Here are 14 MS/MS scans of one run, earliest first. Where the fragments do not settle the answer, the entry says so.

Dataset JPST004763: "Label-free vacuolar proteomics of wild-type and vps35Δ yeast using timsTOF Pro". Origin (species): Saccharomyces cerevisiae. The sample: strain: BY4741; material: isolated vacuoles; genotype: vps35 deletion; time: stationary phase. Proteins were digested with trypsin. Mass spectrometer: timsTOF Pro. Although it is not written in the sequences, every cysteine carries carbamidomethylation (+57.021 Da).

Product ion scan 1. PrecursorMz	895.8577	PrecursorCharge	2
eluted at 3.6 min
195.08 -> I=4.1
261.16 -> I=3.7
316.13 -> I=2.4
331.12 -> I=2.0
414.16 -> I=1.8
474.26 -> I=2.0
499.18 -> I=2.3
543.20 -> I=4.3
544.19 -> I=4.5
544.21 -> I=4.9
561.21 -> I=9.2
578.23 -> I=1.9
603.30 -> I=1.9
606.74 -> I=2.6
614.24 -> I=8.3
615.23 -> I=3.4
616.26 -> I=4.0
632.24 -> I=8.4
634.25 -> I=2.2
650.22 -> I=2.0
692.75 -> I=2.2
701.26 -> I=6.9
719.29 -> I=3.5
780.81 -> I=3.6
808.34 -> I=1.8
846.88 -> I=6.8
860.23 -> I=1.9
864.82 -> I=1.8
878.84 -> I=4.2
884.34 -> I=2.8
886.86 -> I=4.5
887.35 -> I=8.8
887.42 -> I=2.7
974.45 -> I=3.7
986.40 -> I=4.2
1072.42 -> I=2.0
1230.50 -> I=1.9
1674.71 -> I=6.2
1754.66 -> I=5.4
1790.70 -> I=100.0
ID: no confident match

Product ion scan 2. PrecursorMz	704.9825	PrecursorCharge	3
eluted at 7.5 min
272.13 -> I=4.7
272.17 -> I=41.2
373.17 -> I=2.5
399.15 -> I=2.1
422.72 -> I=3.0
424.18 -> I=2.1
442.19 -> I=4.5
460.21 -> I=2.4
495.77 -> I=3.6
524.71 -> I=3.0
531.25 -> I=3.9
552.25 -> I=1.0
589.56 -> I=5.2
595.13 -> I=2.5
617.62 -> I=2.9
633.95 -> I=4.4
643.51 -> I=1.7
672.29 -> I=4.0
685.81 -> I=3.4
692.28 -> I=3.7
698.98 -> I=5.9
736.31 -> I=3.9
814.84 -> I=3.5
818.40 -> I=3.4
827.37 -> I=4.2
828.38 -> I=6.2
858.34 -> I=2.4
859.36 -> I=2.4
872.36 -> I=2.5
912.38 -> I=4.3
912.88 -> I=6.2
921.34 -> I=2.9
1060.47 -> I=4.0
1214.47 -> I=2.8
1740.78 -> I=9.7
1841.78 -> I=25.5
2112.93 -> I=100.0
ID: VDGTSPADDHNYGGSRPDPR - 90%
Fragment assignments: 272.13 (b3), 272.17 (y2), 373.17 (b4), 399.15 (internal PADD), 442.19 (b5-H2O), 460.21 (b5), 685.81 (y12 2+), 698.98 (precursor-H2O 3+), 827.37 (y15 2+), 858.34 (b9), 912.38 (b18-H2O 2+), 912.88 (b18-NH3 2+), 1740.78 (y16), 1841.78 (b18), 2112.93 (precursor)

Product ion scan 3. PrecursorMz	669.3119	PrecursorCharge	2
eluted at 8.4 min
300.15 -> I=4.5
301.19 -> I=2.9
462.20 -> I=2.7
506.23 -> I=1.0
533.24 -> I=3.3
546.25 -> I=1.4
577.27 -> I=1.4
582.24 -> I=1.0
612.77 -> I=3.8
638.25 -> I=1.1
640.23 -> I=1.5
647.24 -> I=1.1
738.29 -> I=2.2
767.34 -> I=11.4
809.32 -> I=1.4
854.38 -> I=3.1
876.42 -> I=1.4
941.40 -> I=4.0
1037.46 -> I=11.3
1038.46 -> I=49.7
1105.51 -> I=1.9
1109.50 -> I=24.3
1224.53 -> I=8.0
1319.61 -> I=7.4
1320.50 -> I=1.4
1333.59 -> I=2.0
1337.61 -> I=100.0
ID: unknown

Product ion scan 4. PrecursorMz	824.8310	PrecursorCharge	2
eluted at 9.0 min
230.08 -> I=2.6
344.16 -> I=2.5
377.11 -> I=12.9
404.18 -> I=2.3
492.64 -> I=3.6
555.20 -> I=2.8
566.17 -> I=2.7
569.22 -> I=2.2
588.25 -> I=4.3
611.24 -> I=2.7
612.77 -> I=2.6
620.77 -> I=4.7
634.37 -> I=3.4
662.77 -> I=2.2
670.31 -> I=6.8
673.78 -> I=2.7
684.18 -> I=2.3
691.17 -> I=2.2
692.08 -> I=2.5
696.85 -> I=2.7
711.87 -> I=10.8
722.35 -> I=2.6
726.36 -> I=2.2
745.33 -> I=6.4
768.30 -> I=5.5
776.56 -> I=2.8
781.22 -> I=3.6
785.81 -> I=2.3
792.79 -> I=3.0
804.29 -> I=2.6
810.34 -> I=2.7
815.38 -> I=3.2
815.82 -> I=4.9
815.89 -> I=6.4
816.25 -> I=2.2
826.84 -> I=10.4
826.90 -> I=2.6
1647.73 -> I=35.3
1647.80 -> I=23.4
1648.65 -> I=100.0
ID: DGGM(ox)LDEMNHEDAAK - 55%
Fragment assignments: 230.08 (b3), 377.11 (b4), 670.31 (y6), 815.82 (precursor-H2O 2+), 1648.65 (precursor)

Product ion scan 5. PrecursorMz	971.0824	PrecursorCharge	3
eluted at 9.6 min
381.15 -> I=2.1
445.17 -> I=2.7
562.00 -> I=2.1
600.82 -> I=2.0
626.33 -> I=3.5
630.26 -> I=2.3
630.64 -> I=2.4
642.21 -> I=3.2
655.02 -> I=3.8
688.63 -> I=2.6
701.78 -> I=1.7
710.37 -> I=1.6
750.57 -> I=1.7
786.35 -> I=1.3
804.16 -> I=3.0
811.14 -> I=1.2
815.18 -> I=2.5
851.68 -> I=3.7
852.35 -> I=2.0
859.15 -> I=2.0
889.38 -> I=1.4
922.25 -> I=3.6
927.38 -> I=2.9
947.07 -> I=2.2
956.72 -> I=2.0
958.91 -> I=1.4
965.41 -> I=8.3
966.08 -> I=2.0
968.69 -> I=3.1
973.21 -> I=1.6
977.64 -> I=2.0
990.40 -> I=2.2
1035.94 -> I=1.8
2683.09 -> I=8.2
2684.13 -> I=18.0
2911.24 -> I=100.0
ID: unassigned

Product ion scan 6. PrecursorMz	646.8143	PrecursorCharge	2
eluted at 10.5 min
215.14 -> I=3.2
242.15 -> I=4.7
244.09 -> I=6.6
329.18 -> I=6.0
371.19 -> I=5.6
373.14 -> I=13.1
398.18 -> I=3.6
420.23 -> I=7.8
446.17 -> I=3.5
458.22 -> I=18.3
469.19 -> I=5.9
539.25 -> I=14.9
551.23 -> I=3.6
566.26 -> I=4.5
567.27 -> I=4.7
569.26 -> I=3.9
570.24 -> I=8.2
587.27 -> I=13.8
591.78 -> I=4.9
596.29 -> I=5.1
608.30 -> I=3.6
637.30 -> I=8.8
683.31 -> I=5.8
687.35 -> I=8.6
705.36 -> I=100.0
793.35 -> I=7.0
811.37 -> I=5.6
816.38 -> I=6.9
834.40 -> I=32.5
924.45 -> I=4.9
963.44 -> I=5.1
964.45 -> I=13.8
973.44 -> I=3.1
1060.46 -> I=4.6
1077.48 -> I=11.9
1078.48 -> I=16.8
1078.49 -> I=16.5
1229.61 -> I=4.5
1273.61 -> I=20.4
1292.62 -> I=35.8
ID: not identified

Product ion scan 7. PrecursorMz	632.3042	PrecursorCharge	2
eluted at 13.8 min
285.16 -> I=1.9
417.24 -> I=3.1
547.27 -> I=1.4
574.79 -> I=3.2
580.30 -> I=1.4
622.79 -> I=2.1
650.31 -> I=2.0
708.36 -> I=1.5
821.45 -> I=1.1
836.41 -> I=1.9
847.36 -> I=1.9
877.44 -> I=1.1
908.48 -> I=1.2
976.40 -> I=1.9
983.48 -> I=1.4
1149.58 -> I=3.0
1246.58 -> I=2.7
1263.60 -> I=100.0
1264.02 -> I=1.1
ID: DRDTMIDELR - 90%
Fragment assignments: 417.24 (y3), 574.79 (y9 2+), 847.36 (b7), 877.44 (y7), 976.40 (b8), 1263.60 (precursor)

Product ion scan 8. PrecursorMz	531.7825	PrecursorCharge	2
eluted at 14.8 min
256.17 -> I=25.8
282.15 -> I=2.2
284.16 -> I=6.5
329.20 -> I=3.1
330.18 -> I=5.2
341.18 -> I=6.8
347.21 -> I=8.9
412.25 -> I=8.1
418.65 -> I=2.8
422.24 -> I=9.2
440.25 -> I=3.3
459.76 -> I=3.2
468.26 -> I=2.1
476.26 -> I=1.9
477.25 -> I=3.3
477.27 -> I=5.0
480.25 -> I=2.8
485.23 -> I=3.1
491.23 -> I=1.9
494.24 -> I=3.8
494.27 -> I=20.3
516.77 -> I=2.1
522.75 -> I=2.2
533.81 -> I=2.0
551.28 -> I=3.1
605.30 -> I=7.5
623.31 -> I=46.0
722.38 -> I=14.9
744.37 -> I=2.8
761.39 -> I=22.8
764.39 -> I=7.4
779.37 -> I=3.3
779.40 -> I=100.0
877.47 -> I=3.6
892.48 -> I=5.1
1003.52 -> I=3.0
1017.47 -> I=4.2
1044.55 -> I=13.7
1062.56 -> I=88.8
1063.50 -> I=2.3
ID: unknown

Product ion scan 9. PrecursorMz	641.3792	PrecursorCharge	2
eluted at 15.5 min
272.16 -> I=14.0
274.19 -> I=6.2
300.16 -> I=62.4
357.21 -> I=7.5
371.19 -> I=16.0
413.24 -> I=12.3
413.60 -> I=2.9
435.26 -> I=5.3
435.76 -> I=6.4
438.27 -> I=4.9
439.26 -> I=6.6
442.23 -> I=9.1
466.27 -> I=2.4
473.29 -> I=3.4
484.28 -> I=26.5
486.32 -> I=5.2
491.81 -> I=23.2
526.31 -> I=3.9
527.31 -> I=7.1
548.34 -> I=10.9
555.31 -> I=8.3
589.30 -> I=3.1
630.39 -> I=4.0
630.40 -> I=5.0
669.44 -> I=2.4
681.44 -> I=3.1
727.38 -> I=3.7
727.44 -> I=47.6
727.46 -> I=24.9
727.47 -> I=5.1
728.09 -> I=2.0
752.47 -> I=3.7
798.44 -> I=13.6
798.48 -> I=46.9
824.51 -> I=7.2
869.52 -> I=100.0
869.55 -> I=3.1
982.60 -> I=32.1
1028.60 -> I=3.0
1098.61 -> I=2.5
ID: unassigned

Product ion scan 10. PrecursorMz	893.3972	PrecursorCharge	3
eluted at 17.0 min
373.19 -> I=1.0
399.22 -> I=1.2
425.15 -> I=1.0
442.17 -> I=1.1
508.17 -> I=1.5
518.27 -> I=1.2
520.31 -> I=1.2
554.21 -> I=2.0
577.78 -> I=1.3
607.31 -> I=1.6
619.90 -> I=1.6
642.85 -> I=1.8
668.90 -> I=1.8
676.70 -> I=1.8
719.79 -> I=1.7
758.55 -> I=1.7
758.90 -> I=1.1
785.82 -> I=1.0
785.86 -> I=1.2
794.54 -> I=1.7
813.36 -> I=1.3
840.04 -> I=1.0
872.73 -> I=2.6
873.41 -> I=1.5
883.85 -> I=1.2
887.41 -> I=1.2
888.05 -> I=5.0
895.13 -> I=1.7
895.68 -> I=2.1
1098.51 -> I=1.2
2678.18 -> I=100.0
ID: YM(ox)NQPSENHEGYFEVSTIQNFK - 60%
Fragment assignments: 425.15 (b3), 518.27 (y4-H2O), 887.41 (precursor-H2O 3+), 2678.18 (precursor)

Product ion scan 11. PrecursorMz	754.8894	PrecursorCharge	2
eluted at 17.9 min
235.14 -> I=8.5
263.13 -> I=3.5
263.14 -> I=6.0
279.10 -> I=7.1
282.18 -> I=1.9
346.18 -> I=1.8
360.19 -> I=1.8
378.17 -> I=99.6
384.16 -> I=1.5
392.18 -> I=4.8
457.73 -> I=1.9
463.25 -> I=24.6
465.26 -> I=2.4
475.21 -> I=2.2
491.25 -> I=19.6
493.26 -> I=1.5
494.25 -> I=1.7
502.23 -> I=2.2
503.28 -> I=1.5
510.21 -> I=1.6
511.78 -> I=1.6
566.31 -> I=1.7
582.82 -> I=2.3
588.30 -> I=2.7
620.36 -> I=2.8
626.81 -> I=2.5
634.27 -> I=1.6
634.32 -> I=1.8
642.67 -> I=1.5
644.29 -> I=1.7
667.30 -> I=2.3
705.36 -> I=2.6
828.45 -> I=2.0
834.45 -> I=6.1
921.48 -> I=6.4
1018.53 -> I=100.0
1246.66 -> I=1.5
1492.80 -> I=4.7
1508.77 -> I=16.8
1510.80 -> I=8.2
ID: VYDIPSSQMLTVR - 99%
Fragment assignments: 235.14 (a2), 263.14 (b2), 346.18 (internal MLT), 378.17 (b3), 392.18 (internal YDI), 463.25 (a4), 491.25 (b4), 566.31 (y10 2+), 588.30 (b5), 705.36 (y12 2+), 834.45 (y7), 921.48 (y8), 1018.53 (y9), 1246.66 (y11), 1508.77 (precursor)

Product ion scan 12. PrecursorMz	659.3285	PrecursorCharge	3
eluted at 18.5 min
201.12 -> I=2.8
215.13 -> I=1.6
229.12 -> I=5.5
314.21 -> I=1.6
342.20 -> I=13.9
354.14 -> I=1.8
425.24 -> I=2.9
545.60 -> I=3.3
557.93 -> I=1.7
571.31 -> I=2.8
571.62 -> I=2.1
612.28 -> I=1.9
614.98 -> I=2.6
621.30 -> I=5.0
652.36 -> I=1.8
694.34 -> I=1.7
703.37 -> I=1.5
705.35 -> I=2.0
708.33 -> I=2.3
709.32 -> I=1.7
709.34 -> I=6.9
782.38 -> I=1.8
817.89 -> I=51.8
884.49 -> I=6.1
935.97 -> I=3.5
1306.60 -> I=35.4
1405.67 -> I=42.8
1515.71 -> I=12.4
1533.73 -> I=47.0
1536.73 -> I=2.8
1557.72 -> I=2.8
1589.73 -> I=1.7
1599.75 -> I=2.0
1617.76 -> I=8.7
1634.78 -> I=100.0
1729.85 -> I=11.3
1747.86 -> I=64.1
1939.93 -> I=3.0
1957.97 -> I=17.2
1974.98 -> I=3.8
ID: DLLTQVSEEQEMELRR - 90%
Fragment assignments: 201.12 (a2), 229.12 (b2), 342.20 (b3), 425.24 (b4-H2O), 545.60 (y13 3+), 571.31 (b5), 652.36 (b6-H2O), 694.34 (y11-H2O 2+), 817.89 (y13 2+), 1306.60 (y10), 1405.67 (y11), 1515.71 (y12-H2O), 1533.73 (y12), 1617.76 (y13-NH3), 1634.78 (y13), 1729.85 (y14-H2O), 1747.86 (y14)

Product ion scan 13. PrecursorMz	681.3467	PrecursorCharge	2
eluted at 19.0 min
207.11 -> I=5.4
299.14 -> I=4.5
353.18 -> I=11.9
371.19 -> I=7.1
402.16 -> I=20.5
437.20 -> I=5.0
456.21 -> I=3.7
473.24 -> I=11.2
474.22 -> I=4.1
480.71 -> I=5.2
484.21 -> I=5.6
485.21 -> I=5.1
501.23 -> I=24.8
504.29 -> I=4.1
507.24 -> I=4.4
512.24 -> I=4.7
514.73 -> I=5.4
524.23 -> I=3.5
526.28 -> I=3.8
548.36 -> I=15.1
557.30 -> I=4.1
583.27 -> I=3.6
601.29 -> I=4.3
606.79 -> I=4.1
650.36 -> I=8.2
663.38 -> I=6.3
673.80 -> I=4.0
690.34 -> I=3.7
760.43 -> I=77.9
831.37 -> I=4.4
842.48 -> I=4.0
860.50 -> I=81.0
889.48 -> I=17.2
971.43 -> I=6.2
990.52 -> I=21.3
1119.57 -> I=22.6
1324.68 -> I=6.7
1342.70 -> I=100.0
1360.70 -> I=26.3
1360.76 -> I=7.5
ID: none found

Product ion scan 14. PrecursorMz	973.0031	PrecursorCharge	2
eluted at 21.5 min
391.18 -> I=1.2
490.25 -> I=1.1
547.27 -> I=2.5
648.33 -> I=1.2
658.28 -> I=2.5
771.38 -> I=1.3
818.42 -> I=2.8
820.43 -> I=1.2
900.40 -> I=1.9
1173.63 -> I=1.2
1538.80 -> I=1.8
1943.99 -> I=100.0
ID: no peptide assigned
Seems to contain ions of: YLEHDLELLGLTGVEDK, charge 2, m/z 972.50; its peaks: 391.18 (y3), 490.25 (y4), 547.27 (y5), 658.28 (b5), 818.42 (y8), 1173.63 (y11), 1538.80 (y14)